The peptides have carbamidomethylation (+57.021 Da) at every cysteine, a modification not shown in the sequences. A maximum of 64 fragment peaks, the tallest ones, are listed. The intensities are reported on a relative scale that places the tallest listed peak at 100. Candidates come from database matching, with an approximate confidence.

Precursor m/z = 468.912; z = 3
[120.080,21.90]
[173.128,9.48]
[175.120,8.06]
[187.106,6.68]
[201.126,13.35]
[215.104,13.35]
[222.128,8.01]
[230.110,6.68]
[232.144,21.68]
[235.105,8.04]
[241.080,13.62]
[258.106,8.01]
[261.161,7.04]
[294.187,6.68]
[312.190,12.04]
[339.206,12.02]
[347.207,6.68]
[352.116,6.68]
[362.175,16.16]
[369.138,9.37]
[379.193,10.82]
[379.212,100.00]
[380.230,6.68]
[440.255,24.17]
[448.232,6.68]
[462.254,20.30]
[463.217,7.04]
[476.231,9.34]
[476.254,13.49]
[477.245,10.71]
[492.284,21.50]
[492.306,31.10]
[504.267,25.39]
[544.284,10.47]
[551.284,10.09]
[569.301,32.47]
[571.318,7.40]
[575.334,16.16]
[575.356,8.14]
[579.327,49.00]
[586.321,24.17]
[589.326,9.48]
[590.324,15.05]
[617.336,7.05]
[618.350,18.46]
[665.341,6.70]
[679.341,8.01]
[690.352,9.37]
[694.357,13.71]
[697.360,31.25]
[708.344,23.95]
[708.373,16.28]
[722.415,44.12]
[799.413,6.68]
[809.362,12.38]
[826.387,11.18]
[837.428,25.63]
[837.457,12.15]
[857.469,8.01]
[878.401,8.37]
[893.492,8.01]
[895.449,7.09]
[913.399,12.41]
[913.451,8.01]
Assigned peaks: {"120.080": "F immonium", "173.128": "internal SI-CO", "175.120": "y1+", "201.126": "internal SI", "232.144": "y2+", "261.161": "internal IF", "294.187": "b3-H2O+", "312.190": "b3+", "339.206": "internal PLQ", "362.175": "y3-NH3+", "379.212": "y3+", "440.255": "b4+", "492.284": "y4+", "551.284": "b5-H2O+", "569.301": "b5+", "579.327": "y5+", "679.341": "b6-H2O+", "690.352": "y6-H2O+", "697.360": "b6+", "708.373": "y6+", "809.362": "b7-NH3+", "826.387": "b7+", "913.451": "b8+"}
Likeliest peptide: TPLQEQESIFGR
Confidence: 0.99
Matched intensity: 47%; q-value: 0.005; Measured neutral mass: 1403.714 Da; Residues whose order the peaks leave open: T1-L3

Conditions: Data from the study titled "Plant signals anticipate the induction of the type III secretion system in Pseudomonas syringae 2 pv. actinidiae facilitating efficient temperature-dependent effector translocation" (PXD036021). The sample was sourced from Pseudomonas syringae. Secretome of Pseudomonas syringae pv. actinidiae biovar 3 was compared after 24 h in hrp-inducing minimal medium with or without kiwifruit or tomato leaf extract. The study asks how plant signals and temperature affect type III secretion and protein secretion. The peptides result from digestion with trypsin. MS/MS acquired on TripleTOF 5600.